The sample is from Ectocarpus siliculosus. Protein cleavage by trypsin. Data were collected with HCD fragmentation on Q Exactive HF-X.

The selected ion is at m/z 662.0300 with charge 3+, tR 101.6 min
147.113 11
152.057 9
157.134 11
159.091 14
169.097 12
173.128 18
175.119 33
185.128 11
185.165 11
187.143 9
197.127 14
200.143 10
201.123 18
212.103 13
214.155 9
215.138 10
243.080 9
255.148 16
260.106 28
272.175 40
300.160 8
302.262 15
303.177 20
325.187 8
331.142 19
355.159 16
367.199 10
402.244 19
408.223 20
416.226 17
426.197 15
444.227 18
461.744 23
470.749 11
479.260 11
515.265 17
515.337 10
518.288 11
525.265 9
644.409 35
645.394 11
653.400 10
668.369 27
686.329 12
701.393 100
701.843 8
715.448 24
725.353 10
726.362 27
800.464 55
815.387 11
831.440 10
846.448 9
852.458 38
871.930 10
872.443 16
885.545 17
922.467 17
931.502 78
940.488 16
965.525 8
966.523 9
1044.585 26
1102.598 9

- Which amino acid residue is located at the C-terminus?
  Arginine [R].

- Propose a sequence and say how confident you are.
  - MQAIAPNLTIMVGELVGAR - 0.99

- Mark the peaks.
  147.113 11 unassigned
152.057 9 unassigned
157.134 11 int AI-CO
159.091 14 unassigned
169.097 12 int AP
173.128 18 unassigned
175.119 33 y1
185.128 11 int AI
185.165 11 unassigned
187.143 9 int LT-CO
197.127 14 int LT-H2O
200.143 10 unassigned
201.123 18 unassigned
212.103 13 int PN
214.155 9 unassigned
215.138 10 int LT
243.080 9 b2-NH3
255.148 16 unassigned
260.106 28 b2
272.175 40 unassigned
300.160 8 unassigned
302.262 15 unassigned
303.177 20 y3
325.187 8 int PNL
331.142 19 b3
355.159 16 unassigned
367.199 10 unassigned
402.244 19 y4
408.223 20 unassigned
416.226 17 unassigned
426.197 15 unassigned
444.227 18 b4
461.744 23 unassigned
470.749 11 unassigned
479.260 11 unassigned
515.265 17 b5
515.337 10 y5
518.288 11 unassigned
525.265 9 unassigned
644.409 35 unassigned
645.394 11 unassigned
653.400 10 unassigned
668.369 27 unassigned
686.329 12 unassigned
701.393 100 y7
701.843 8 unassigned
715.448 24 unassigned
725.353 10 unassigned
726.362 27 b7
800.464 55 y8
815.387 11 unassigned
831.440 10 unassigned
846.448 9 unassigned
852.458 38 unassigned
871.930 10 unassigned
872.443 16 unassigned
885.545 17 unassigned
922.467 17 unassigned
931.502 78 y9
940.488 16 b9
965.525 8 unassigned
966.523 9 unassigned
1044.585 26 y10
1102.598 9 unassigned

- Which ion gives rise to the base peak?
  The peak at m/z 701.393 is assigned to y7, which represents the last 7 residues (GELVGAR), charge 1+.